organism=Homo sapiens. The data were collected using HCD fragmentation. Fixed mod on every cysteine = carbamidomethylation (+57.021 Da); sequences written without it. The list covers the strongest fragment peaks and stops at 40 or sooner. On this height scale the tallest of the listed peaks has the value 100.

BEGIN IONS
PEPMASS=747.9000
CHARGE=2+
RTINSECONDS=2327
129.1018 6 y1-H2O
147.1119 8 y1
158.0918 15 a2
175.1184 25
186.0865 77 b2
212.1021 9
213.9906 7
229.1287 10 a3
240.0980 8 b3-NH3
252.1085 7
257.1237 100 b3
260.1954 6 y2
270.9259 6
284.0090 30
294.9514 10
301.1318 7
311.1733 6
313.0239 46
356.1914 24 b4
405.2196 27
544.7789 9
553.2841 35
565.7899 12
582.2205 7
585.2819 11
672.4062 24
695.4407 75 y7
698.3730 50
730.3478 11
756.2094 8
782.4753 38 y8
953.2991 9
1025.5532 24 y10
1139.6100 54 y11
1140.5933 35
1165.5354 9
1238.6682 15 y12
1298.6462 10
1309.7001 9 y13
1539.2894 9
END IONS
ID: NAAVNDQSPGPLALK 99%
Modifications: none; Formula: C64H107N19O22; Monoisotopic mass: 1493.7838 Da; Explained intensity: 53%; Bond coverage: 8 of 14; Protein's organism: Homo sapiens; Neutral mass: 1493.785 Da